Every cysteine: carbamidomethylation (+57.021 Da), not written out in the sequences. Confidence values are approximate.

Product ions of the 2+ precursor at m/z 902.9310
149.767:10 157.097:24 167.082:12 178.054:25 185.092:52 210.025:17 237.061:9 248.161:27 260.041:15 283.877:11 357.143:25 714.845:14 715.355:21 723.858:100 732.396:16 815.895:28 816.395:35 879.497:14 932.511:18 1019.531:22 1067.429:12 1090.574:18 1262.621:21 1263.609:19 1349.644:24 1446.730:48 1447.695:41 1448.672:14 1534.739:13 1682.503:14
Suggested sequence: SSPSPSGDASSLNQEITK, probability 99%
Molecular formula: C73H121N21O32
Calculated mass: 1803.8487 Da
Explained intensity: 71%
Bonds covered: 9 of 17
Order taken from the database: P3-S4, G7-D8, S11-L12, N13-I16, T17-K18
Interpreted peaks: int(SP-CO) 157.097; int(SP-H2O) 167.082; int(SP) 185.092; y2 248.161; int(PSGD) 357.143; y14-H2O^2 714.845; y6-NH3 715.355; y14^2 723.858; y6 732.396; y16^2 815.895; y16^2+i 816.395; y8 932.511; y9 1019.531; y10 1090.574; y12 1262.621; y13 1349.644; y14 1446.730

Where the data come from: Protease for the digest: trypsin. Spectra were acquired by HCD fragmentation; the instrument was Q Exactive.